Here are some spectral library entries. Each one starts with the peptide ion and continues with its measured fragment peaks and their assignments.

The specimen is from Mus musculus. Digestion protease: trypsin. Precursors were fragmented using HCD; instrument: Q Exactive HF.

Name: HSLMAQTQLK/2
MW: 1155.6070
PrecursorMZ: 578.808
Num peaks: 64
120.081 565
129.066 58
129.102 713 y1-H2O
130.065 47
130.086 470 y1-NH3
138.066 49
147.112 666 y1
152.081 162
170.091 42
173.128 56 internal SL-CO
175.118 272
179.092 48
180.076 154
195.087 75
197.102 233 a2
200.102 64 internal AQ
201.122 61 internal SL
203.102 216
207.087 85 b2-H2O
212.102 61 internal QT-H2O
215.137 42
217.135 51 internal LM-CO
218.094 194
218.149 243
219.149 53
225.098 999 b2
230.112 228 internal QT
239.093 47
245.130 87 internal LM
246.090 147
248.144 48
260.196 315 y2
283.140 78
284.163 51
290.160 283
302.163 77
304.956 57
304.991 46
331.143 65 internal MAQ
331.232 78
338.182 158 b3
344.194 87
371.228 176 y3-NH3
376.178 168 b7-H2O^2
377.128 70
385.186 63 b7^2
388.253 67 y3
469.220 180 b4
489.300 215 y4
540.258 154 b5
569.799 89 precursor-H2O^2
614.295 57
650.304 73 b6-H2O
668.314 208 b6
683.378 46
688.394 171 y6
751.355 166 b7-H2O
769.361 82 b7
819.433 243 y7
851.467 69
879.414 152 b8-H2O
897.423 74 b8
932.523 274 y8
1019.550 306 y9
Confidence: 99%

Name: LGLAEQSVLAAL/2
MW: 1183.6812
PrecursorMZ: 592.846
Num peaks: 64
120.080 584
129.101 241
130.050 56
130.086 137
132.101 999 y1
136.075 350
143.081 316
143.117 228 a2
147.112 227
157.133 341
159.091 122
159.112 49
171.112 179 b2
173.127 55
175.118 226
183.148 167
185.128 336 y2-H2O
187.144 79
197.128 116
199.180 185
201.086 162
201.123 137
203.138 756 y2
211.145 70
215.138 57
217.133 56
222.578 56
222.599 61
227.174 70
228.133 157
235.118 135
239.176 49
242.150 180 internal GLA
244.164 54
245.129 55
258.108 59
284.195 181 b3
285.009 196
297.153 76
299.059 58
300.191 54 internal SVL
304.971 62
310.212 72
329.145 131 internal AEQ
339.201 171
355.069 315
355.233 167 b4
371.189 55 internal GLAE
376.256 118
418.996 51
452.286 141
482.262 48
484.276 49 b5
523.322 159
536.272 53
610.318 50
612.328 70 b6
652.366 68
681.355 174 b7-H2O
699.364 208 b7
780.421 231 b8-H2O
798.432 377 b8
812.454 58 y8-H2O
911.519 49 b9
Confidence: 99%

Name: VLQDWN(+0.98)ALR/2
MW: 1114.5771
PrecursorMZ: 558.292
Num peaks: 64
120.081 999
129.066 57
129.102 277
130.065 50
130.086 151
131.117 58
136.075 357
143.117 69
147.112 175
158.092 67 y1-NH3
159.092 65 W immonium
165.102 140
171.076 98
173.128 152
175.118 440 y1
181.096 38
185.091 39
185.164 204 a2
189.086 43
199.179 95
201.122 145
213.159 52 b2
215.138 39
217.081 44
219.148 25
225.096 46
226.118 25
227.101 51
228.135 25
229.118 57
242.149 73
244.091 67
244.165 39
259.107 25
260.196 78
269.122 51
276.134 85
286.151 43
287.135 50
288.201 48 y2
304.160 157
359.238 223 y3
389.146 49
391.192 44
403.229 205
439.208 100
467.202 115
474.264 102 y4
478.221 127
514.211 122
598.243 51
625.290 150 b5-NH3
648.336 49
660.344 141 y5
677.321 71
727.280 66
752.289 75
775.367 119 y6
791.375 39
855.343 54
886.407 44 y7-NH3
903.428 93 y7
904.445 49
1027.424 63
Confidence: 99%

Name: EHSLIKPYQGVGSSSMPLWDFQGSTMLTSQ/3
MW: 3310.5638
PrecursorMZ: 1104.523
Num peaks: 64
120.081 102 F immonium
129.102 95
130.050 553 y1-NH3
147.076 999 y1
159.091 128 W immonium
183.149 126 internal PL-CO
189.086 63 internal ST
199.070 89
211.143 147 internal PL
216.097 160 y2-H2O
217.081 268 y2-NH3
221.102 77
233.128 68
234.108 900 y2
249.097 196 b2-H2O
267.108 470 b2
273.119 100 internal QGS
276.133 72 internal FQ
302.112 83 internal WD
317.145 72 y3-H2O
335.155 254 y3
336.127 134 b3-H2O
346.178 66 internal TML
354.139 210 b3
389.178 109 internal PYQ
397.224 94 internal PLW
431.203 76
448.240 95 y4
449.215 288 b4-H2O
467.224 250 b4
512.248 408 internal PLWD
534.306 76
545.271 80 internal PYQGV
552.317 73
562.298 171 b5-H2O
580.307 438 b5
659.319 92 internal PLWDF
673.373 72
676.343 63
698.861 68 b13^2
708.405 115 b6
758.883 64
767.882 128
776.888 159 b15-H2O^2
787.374 170 internal PLWDFQ
842.410 112 b16-H2O^2
844.395 78
851.410 85 b16^2
956.480 132 b18^2
996.451 82
1014.467 98
1032.480 60
1049.515 62 b19^2
1096.563 110 b9
1107.534 80
1122.522 119
1145.505 64
1163.512 61
1180.563 65 b21^2
1252.659 132 b11
1683.799 162 b16-H2O
1701.829 237 b16
1703.844 88
1911.936 63 b18
Confidence: 99%

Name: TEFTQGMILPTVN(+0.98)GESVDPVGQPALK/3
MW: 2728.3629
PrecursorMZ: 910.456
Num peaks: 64
120.081 116 F immonium
129.102 125 y1-H2O
130.086 78 y1-NH3
136.076 66
147.112 135 y1
169.097 133 internal PA
169.133 109 internal PV-CO
171.112 106 internal PT-CO
175.119 56
181.097 247 internal PT-H2O
183.149 73 internal LP-CO
197.128 71 internal PV
199.107 135 internal PT
203.101 125 a2
211.144 69 internal LP
213.087 58 b2-H2O
231.096 219 b2
249.123 66 internal FT
260.195 119 y2
280.164 136 internal PTV-H2O
282.180 100 internal PAL
286.139 181
287.138 63
298.175 62 internal PTV
302.098 132 internal N(+0.98)GE
302.151 65 internal GMI
312.156 59 internal VDP
326.170 69
371.119 59
371.229 57
378.165 93 b3
382.207 111 internal PVGQ
385.196 60
405.247 115 y8^2
413.199 148 internal PTVN(+0.98)
428.285 880 y4
454.193 63
461.203 57 b4-H2O
470.193 63
599.267 69 internal PTVN(+0.98)GE
603.219 72
613.365 347 y6
646.280 60 b6-H2O
664.293 57 b6
712.428 63 y7
777.324 108 b7-H2O
795.329 106 b7
809.486 999 y8
854.941 94 y17^2
882.380 62
890.398 95 b8-H2O
900.391 145
908.415 139 b8
924.512 377 y9
1003.484 89 b9-H2O
1021.509 73 b9
1023.563 81
1104.584 64
1105.588 82
1110.608 157 y11
1111.627 72
1296.678 104 y13
1321.662 66
1411.701 262 y14
Confidence: 99%